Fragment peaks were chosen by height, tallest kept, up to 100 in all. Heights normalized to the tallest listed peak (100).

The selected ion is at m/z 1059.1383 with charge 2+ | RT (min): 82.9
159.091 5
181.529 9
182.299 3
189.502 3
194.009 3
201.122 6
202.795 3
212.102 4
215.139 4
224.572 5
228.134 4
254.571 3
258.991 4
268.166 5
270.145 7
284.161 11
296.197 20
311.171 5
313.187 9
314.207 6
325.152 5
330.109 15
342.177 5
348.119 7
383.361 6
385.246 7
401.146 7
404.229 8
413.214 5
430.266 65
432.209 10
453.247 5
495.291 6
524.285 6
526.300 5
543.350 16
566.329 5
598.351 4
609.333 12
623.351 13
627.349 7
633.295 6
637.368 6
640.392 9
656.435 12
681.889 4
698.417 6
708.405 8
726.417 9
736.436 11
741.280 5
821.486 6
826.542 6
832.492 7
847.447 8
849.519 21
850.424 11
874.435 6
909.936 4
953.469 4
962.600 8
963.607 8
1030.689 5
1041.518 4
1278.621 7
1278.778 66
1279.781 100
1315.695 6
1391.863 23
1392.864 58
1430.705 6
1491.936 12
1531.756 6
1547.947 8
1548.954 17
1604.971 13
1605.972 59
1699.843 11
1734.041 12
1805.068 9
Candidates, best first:
1. VTIAQGGVLPNIQAVLLPK(+58.01)K (70%)
2. anything else (30%)
Marked peaks:
1279.781	y11 13C
1278.778	y11
430.266	y3
1391.863	y12
296.197	b3-H2O
543.350	y4
623.351	internal PNIQAV
1604.971	y15
656.435	y5
609.333	b7-H2O
313.187	internal IAQ
726.417	b8
1547.947	y14
708.405	b8-H2O
627.349	b7
385.246	b4
821.486	b9-H2O
201.122	b2
495.291	b5-H2O
314.207	b3
698.417	a8
524.285	internal PNIQA
826.542	y7
453.247	internal PNIQ
342.177	internal QGGV

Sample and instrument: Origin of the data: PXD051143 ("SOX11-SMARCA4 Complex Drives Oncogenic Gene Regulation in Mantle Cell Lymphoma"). Biological source: Homo sapiens. Protease used: trypsin. Note that the data were acquired on Orbitrap Fusion Lumos with HCD fragmentation.